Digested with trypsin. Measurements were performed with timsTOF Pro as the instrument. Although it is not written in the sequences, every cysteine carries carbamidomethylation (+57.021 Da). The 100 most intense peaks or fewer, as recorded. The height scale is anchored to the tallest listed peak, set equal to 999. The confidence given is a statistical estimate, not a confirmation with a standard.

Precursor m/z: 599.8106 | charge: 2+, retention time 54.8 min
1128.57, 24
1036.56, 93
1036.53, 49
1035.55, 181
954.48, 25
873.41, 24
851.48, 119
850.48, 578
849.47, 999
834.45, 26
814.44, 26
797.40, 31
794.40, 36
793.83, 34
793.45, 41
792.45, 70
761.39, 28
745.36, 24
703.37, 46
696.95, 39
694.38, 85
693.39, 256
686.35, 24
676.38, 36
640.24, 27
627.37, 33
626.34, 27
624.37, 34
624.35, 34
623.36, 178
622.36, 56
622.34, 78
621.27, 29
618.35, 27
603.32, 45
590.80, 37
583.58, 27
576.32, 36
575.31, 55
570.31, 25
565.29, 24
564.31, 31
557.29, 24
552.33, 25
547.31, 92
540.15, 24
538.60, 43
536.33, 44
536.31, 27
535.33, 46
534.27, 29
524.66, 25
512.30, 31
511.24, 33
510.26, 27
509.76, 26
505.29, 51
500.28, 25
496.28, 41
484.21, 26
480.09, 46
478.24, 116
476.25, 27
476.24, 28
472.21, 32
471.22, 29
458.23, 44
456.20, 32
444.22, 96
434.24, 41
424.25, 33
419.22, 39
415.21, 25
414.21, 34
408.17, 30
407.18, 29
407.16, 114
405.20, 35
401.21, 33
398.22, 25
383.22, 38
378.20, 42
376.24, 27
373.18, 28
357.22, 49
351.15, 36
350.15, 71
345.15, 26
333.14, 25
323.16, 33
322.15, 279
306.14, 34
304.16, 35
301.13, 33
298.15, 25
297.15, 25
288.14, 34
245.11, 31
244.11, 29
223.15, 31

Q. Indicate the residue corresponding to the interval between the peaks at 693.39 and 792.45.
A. Spacing 99.06 -> valine (V), residue mass 99.07.

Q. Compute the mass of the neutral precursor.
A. It comes to 1197.607 Da, via (m/z − 1.00728) × 2.

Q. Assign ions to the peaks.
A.
int ASF 306.14
a2 322.15
b2 350.15
b2 iso1 351.15
b3 407.16
b3 iso1 408.17
int WGVA 414.21
int ASFL 419.22
int SFLQ 476.24
y9-NH3++ 509.76
y9-NH3++ iso1 510.26
y4 535.33
p-H2O++ 590.80
y5 622.36
y6 693.39
y7 792.45
y7 iso1 793.45
y8 849.47
y8 iso1 850.48
y8 iso2 851.48
y9 1035.55
y9 iso1 1036.56

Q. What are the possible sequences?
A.
#1 YWGVASFLQK | 0.99

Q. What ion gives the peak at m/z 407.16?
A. That peak, m/z 407.16, is b3: the first 3 residues (YWG), charge 1+.